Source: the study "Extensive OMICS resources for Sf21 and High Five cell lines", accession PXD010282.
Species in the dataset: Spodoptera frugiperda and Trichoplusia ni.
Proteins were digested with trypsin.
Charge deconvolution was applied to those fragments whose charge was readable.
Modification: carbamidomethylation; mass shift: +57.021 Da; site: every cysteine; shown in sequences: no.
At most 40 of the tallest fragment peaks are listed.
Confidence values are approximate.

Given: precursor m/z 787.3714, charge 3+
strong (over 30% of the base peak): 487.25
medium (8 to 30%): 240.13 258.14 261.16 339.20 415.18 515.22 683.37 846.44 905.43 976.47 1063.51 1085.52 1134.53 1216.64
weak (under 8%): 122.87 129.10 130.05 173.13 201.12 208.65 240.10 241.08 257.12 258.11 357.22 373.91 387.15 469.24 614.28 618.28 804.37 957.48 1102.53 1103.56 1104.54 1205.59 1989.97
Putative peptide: [Acetyl]-SEQQVGSAPASAAASATSVADEQR [0.90]
Molecular formula: C94H154N30O41 | Calculated monoisotopic mass: 2359.0888 Da | Precursor mass error: +1.5 ppm | Share of listed intensity explained: 33% | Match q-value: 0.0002 | Protein match: Elongin-C (LOC113494207, A0A7E5VIX7) | Organism: Trichoplusia ni | Measured neutral mass: 2359.092 Da
What each peak is:
b_1 130.05
internal APA 240.13
b_2-H2O 241.08
internal SVA 258.14
b_3 387.15
internal VADE 415.18
internal PASAAA 469.24
b_4 515.22
b_5 614.28
y_5 618.28
y_7 804.37
y_8 905.43
y_9 976.47
y_10 1063.51
y_11 1134.53
y_12 1205.59